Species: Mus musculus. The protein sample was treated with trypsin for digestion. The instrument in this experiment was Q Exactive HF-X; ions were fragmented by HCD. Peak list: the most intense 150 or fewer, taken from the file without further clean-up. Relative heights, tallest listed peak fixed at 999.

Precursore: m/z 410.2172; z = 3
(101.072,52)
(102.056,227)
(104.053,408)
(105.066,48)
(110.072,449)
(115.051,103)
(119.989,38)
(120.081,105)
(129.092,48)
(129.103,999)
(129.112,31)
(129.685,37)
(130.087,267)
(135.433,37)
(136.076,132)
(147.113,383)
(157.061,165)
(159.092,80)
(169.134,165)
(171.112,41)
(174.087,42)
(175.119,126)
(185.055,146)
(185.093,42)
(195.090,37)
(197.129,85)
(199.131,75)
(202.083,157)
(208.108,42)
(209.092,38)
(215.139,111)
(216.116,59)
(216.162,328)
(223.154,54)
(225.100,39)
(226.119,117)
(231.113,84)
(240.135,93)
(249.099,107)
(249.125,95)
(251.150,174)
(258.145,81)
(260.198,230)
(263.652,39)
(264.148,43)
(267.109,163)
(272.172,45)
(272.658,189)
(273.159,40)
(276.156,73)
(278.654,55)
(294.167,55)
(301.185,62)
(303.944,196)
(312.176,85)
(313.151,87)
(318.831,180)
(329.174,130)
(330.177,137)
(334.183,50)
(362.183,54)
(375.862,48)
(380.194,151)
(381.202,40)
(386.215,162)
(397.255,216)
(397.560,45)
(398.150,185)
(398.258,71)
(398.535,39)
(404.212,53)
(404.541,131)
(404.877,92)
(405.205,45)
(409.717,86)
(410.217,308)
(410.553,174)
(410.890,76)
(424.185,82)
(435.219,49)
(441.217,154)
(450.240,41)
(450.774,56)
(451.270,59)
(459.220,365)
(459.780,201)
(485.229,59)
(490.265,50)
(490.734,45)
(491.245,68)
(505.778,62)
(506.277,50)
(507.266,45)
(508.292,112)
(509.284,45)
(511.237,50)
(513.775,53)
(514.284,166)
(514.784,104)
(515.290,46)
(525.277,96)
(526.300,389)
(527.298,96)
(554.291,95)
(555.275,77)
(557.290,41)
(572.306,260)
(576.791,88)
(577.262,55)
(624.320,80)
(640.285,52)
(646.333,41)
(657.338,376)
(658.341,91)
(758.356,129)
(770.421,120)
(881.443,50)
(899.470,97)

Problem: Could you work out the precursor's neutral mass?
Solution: 1227.630 Da, where the mass equals 3 times (m/z − 1.00728).

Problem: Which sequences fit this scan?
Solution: SNKEIMEHIK
Conf.: almost certain

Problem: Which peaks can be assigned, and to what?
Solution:
y1: 147.113
y2: 260.198
y3: 397.255
y3++: 199.131
y4: 526.300
y4++: 263.652
y5: 657.338
y5++: 329.174
y6: 770.421
y7: 899.470
y7++: 450.240
y8++: 514.284
b2: 202.083
b3: 330.177
b4: 459.220
b5: 572.306
b8++: 485.229
y1-H2O: 129.103
y1-NH3: 130.087
y4-H2O: 508.292
y7-H2O: 881.443
y8-NH3++: 505.778
b2-NH3: 185.055
b3-NH3: 313.151
b4-H2O: 441.217
b5-H2O: 554.291
b5-NH3: 555.275
a2: 174.087
prec-H2O+++: 404.212
prec-NH3+++: 404.541
prec+++: 410.217
internal HI-CO: 223.154
internal KE-H2O: 240.135
internal EH-H2O: 249.099
internal HI: 251.150
internal KE: 258.145
internal EH: 267.109
internal EHI-H2O: 362.183
internal EHI: 380.194
internal MEH: 398.150
internal IMEH: 511.237
imm. E: 102.056
imm. M: 104.053
imm. H: 110.072
y3 isotope: 398.258
prec-NH3+++ isotope: 404.877
prec+++ isotope: 410.553
prec+++ 2nd isotope: 410.890
y8-NH3++ isotope: 506.277
y8++ isotope: 514.784
y8++ 2nd isotope: 515.290
y5 isotope: 658.341

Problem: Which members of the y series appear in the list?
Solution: y1, y2, y3, y4, y5, y6, y7 and y8.

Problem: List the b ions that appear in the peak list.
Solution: b2, b3, b4, b5 and b8.